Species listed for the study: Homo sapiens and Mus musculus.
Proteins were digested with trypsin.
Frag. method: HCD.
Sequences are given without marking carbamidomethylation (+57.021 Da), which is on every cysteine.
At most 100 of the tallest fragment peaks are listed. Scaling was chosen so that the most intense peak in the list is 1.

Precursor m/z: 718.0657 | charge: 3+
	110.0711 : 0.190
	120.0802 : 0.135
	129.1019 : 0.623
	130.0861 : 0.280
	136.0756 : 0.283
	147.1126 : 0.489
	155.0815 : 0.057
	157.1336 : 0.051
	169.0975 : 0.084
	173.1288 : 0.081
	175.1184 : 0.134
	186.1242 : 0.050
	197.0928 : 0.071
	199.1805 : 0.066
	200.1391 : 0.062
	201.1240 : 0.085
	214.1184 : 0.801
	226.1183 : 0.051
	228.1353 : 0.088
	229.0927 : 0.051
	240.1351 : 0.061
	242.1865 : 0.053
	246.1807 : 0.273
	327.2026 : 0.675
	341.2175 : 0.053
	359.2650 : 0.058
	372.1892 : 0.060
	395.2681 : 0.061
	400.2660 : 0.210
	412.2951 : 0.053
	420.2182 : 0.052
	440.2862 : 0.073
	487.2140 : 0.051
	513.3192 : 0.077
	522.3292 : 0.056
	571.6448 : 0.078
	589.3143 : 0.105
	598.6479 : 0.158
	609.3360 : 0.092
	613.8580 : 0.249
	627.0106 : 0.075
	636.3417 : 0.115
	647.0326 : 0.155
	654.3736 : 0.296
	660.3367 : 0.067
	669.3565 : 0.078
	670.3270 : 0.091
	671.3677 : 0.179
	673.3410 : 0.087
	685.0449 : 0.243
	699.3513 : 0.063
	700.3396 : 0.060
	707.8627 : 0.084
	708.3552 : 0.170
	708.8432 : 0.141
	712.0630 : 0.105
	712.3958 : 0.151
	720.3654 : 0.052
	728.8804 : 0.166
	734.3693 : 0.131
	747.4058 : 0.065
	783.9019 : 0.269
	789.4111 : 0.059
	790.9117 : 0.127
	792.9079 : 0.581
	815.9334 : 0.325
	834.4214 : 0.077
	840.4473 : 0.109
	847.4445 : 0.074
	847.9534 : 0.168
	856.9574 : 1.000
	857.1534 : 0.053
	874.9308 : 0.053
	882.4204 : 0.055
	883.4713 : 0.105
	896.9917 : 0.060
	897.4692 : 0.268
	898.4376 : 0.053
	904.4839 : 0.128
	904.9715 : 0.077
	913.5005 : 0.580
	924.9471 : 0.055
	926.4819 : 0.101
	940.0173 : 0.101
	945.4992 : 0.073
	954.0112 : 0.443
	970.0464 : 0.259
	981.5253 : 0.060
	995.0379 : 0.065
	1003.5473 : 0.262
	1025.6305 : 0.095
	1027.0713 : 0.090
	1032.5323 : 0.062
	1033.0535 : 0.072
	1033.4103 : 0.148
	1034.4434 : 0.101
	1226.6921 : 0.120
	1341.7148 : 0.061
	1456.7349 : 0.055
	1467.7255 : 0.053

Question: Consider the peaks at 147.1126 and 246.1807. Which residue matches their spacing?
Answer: Here the gap is 99.0681, a match for valine (V) with its residue mass of 99.0684.

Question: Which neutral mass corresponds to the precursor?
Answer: Take the m/z, subtract 1.00728, multiply what remains by 3, and you get 2151.175 Da.

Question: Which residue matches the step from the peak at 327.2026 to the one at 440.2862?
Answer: Peak-to-peak difference 113.0836; matches leucine or isoleucine (L/I), residue mass 113.0841.

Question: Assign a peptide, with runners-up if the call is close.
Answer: VNLIKQDDGGSPIRHYLVK
Probability: 0.99

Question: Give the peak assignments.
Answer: 147.1126 y1 | 246.1807 y2 | 359.2650 y3 | 522.3292 y4 | 1025.6305 y8 | 513.3192 y8^2 | 1226.6921 y11 | 613.8580 y11^2 | 1341.7148 y12 | 671.3677 y12^2 | 728.8804 y13^2 | 792.9079 y14^2 | 856.9574 y15^2 | 913.5005 y16^2 | 609.3360 y16^3 | 970.0464 y17^2 | 647.0326 y17^3 | 1027.0713 y18^2 | 685.0449 y18^3 | 214.1184 b2 | 327.2026 b3 | 440.2862 b4 | 669.3565 b13^2 | 747.4058 b14^2 | 815.9334 b15^2 | 897.4692 b16^2 | 954.0112 b17^2 | 1003.5473 b18^2 | 129.1019 y1-H2O | 130.0861 y1-NH3 | 720.3654 y13-NH3^2 | 783.9019 y14-H2O^2 | 847.9534 y15-H2O^2 | 197.0928 b2-NH3 | 945.4992 b17-NH3^2 | 995.0379 b18-NH3^2 | 186.1242 a2 | 412.2951 a4 | 712.0630 prec-H2O^3 | 712.3958 prec-NH3^3 | 200.1391 int. NL-CO | 228.1353 int. NL | 242.1865 int. IK | 341.2175 int. NLI | 372.1892 int. KQD | 487.2140 int. KQDD | 110.0711 imm. H | 136.0756 imm. Y